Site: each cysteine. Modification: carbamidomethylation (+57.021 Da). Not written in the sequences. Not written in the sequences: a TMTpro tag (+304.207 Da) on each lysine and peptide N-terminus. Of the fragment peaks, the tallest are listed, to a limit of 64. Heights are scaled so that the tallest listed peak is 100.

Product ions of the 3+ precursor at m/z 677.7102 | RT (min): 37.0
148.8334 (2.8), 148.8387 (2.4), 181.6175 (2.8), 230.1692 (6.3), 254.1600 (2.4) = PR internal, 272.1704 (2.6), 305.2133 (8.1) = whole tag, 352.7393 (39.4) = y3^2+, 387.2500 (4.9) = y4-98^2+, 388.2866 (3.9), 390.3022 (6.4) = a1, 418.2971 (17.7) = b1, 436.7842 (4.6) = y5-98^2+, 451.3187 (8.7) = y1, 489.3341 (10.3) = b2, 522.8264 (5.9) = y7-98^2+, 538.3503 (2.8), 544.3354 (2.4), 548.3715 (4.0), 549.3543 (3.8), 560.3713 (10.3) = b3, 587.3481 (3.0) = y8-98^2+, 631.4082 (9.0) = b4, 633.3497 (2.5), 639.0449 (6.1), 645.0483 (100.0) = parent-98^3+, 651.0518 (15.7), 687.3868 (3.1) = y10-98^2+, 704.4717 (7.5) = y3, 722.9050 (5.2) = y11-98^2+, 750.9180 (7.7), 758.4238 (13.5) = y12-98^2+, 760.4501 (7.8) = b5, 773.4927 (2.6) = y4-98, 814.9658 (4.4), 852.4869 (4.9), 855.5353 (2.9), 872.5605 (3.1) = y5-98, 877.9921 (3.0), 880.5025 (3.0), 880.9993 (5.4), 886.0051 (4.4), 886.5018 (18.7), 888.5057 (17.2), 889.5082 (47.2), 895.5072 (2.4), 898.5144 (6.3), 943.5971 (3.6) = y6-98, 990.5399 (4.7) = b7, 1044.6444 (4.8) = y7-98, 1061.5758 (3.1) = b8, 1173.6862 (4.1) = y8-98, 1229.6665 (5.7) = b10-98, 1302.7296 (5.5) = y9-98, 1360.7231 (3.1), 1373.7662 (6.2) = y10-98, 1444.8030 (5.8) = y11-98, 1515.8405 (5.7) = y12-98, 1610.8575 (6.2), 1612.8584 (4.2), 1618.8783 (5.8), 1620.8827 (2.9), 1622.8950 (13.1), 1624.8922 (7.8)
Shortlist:
1. LAAAEETAVS[Phospho]PRK - 0.99
PTMs: phosphorylation on S10 | Theoretical neutral mass: 2030.1059 Da | Mass error: +1.4 ppm | Explained intensity: 59% | Bond coverage: 9 of 12 | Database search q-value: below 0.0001 | Species: Homo sapiens | Precursor neutral mass: 2030.109 Da | Residues whose order the peaks leave open: E6-T7, V9-S10, P11-R12

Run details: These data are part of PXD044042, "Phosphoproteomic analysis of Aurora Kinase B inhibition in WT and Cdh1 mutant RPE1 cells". Taxon: Homo sapiens. Conditions of this sample: strain: RPE1; material: cells; tmt mix: wild type and Cdh1 mutant, barasertib and untreated. The sample was digested using trypsin. Mass spectrometer: Orbitrap Eclipse. Fragmentation method: HCD.